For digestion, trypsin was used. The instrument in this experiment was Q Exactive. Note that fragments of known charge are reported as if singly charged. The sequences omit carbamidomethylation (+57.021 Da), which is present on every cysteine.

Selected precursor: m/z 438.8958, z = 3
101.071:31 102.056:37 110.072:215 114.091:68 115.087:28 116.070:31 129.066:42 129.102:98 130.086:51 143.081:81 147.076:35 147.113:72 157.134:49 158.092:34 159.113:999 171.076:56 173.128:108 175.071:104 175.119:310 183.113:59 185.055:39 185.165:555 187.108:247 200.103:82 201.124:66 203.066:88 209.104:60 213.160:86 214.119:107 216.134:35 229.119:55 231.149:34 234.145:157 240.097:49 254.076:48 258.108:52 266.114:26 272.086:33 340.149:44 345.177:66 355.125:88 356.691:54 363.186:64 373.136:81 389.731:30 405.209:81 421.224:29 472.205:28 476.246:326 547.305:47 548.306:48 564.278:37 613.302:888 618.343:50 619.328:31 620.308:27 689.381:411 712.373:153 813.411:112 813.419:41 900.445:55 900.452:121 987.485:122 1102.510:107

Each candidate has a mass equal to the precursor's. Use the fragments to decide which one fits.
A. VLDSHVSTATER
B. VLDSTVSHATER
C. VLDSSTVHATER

C, VLDSSTVHATER. b and y ion matches: 7 for A, 8 for B and 11 for C.

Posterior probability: 90%
Peak assignments:
* 102.056 = immonium E
* 110.072 = immonium H
* 147.076 = int SS-CO
* 158.092 = y1-NH3
* 173.128 = int TV-CO
* 175.071 = int SS
* 175.119 = y1
* 183.113 = int TV-H2O
* 185.055 = int DS-H2O
* 185.165 = a2
* 201.124 = int TV
* 203.066 = int DS
* 209.104 = int HA
* 213.160 = b2
* 229.119 = int LD
* 356.691 = y6²⁺
* 405.209 = y3
* 476.246 = y4
* 613.302 = y5
* 712.373 = y6
* 813.419 = y7
* 900.452 = y8
* 987.485 = y9
* 1102.510 = y10